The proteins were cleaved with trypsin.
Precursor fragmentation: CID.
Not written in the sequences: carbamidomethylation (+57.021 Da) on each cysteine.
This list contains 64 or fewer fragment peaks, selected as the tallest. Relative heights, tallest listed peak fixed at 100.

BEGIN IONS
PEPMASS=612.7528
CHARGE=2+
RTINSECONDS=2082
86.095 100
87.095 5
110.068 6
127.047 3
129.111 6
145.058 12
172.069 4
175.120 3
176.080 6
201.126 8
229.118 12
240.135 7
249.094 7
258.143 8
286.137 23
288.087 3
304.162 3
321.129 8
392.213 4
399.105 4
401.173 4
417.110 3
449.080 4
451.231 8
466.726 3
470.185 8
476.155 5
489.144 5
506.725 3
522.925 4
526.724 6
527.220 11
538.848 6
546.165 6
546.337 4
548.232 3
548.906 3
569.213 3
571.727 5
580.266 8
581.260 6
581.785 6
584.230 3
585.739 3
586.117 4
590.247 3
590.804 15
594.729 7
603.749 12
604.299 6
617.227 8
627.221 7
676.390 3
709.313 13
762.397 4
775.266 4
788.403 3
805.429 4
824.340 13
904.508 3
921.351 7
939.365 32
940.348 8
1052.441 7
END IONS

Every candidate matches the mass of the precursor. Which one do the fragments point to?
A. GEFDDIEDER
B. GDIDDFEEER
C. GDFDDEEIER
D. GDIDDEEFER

Candidate D.

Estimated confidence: 99%
Explained peaks: 86.095 = imm(L/I), 145.058 = a2, 175.120 = y1, 229.118 = internal-DI, 258.143 = a3, 286.137 = b3, 304.162 = y2, 401.173 = b4, 451.231 = y3, 470.185 = y7^2+, 489.144 = internal-DDEE, 526.724 = y8^2+, 580.266 = y4, 603.749 = precursor-18^2+, 627.221 = b6-18, 709.313 = y5, 824.340 = y6, 921.351 = b8, 939.365 = y7, 1052.441 = y8